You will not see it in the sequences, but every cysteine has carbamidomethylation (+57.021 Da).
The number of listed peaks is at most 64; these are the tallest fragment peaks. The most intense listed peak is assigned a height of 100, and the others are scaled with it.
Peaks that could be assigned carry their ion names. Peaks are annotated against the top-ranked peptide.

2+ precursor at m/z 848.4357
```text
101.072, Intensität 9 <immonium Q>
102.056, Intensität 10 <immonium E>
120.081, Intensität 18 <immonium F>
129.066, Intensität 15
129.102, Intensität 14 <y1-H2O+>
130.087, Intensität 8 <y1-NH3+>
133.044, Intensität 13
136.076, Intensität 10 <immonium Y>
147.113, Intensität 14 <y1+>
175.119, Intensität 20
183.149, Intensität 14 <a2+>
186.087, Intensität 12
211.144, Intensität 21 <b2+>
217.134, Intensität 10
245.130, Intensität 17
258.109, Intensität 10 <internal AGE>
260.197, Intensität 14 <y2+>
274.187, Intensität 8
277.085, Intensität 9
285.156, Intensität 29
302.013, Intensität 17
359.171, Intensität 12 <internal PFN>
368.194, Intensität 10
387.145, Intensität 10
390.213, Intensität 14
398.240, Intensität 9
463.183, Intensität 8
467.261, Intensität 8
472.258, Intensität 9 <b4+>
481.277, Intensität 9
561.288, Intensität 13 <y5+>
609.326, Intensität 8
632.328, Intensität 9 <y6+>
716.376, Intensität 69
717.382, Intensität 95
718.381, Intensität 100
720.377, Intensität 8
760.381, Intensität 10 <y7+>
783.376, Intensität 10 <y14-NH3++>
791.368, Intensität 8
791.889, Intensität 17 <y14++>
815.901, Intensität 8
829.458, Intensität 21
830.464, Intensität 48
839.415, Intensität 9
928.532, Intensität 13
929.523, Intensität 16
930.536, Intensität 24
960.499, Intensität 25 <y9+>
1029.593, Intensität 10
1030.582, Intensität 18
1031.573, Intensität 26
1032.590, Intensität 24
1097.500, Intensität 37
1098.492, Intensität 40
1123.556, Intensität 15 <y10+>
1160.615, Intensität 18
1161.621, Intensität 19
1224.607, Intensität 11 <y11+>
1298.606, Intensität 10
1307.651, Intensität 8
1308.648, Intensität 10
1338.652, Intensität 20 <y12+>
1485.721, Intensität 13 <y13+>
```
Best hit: LPFNTYSIQAGEDLK (confidence 0.99)
PTMs: none | Calculated mass: 1694.8516 Da | Error: +3.1 ppm | Share of listed intensity explained: 26% | Bonds covered: 11 of 14 | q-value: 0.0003 | From protein: Titin (TTN, Q8WZ42) | Protein's organism: Homo sapiens | Neutral mass: 1694.857 Da

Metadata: The material is from Homo sapiens. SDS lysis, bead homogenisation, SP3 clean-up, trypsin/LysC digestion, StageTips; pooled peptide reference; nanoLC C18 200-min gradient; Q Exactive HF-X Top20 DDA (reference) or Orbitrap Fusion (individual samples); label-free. Experimental condition: run type: pooled QC; method: Q Exactive HF-X, label-free data-dependent acquisition, unfractionated. Proteolysis: trypsin. MS2 fragmentation method: HCD.